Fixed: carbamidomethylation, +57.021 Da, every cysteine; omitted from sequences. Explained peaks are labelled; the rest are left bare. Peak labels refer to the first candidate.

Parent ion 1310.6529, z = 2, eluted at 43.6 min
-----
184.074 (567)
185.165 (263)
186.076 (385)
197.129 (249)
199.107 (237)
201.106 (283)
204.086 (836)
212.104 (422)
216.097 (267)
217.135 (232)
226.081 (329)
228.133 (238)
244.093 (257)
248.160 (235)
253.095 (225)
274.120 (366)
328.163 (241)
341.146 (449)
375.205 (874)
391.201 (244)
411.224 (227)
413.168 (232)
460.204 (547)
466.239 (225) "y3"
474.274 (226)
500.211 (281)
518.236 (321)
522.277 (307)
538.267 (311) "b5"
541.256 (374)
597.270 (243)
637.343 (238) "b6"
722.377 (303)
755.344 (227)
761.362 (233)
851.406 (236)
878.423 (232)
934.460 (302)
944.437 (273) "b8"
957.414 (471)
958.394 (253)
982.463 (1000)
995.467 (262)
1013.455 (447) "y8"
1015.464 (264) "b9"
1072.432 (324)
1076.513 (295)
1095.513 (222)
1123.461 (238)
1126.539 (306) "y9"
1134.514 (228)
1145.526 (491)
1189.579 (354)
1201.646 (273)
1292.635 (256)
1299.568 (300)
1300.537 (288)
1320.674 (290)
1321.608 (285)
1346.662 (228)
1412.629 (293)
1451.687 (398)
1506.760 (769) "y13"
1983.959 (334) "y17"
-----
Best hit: SLHEAVCFAVPLVAIPMFGDQYR (90%)
Calculated mass: 2619.2978 Da
Precursor error: -2.5 ppm
Intensity explained: 15%
Bond coverage: 8 of 22
Precursor neutral mass: 2619.291 Da
Order taken from the database: S1-A5, C7-F8, P11-A14, P16-D20, Q21-R23

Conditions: The sample derives from Trichuris suis. Enzyme used for proteolysis: trypsin. The instrument used was Q Exactive.